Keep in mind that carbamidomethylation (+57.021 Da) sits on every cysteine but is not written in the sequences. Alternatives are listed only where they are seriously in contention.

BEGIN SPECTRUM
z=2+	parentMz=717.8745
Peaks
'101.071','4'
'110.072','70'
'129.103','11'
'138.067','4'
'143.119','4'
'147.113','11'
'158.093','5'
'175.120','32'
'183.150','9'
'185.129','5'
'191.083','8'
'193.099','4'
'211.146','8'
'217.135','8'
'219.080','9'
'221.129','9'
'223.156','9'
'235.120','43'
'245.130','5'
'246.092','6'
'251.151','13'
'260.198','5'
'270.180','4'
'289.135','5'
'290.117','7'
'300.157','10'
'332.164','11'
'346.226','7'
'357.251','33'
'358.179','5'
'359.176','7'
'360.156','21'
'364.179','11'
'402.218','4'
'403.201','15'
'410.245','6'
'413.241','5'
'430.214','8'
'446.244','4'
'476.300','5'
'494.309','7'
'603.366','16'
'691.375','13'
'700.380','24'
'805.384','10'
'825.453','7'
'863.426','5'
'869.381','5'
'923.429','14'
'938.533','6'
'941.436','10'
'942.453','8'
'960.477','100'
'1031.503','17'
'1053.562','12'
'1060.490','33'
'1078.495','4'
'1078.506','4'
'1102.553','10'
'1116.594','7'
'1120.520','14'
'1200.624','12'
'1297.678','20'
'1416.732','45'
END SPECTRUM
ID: HPFDITTEHPLK [0.99]
Modified residues: none; Calculated mass: 1433.7303 Da; Cleavages seen: 9 of 11; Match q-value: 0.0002; From protein: Tyrocidine synthase 3 (tycC3, A0ABY3YY77); Protein's organism: Streptomyces rimosus; Observed mass: 1433.734 Da; Residues the ladder does not order: T6-E8
Labelled peaks: 110.072 (Imm-H); 129.103 (y1-H2O); 147.113 (y1); 235.120 (b2); 260.198 (y2); 357.251 (y3); 360.156 (internal PFD); 364.179 (b3-H2O); 476.300 (y4-H2O); 494.309 (y4); 825.453 (y7); 923.429 (b8-H2O); 938.533 (y8); 941.436 (b8); 1053.562 (y9); 1060.490 (b9-H2O); 1078.495 (b9); 1200.624 (y10); 1297.678 (y11)

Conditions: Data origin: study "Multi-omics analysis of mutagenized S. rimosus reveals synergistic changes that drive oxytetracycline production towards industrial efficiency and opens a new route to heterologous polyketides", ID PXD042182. Sample organism: Streptomyces rimosus subsp. rimosus. Recorded for this sample: material: cells. The peptides result from digestion with trypsin. The data come from Q Exactive HF. Charge deconvolution was applied to those fragments whose charge was readable.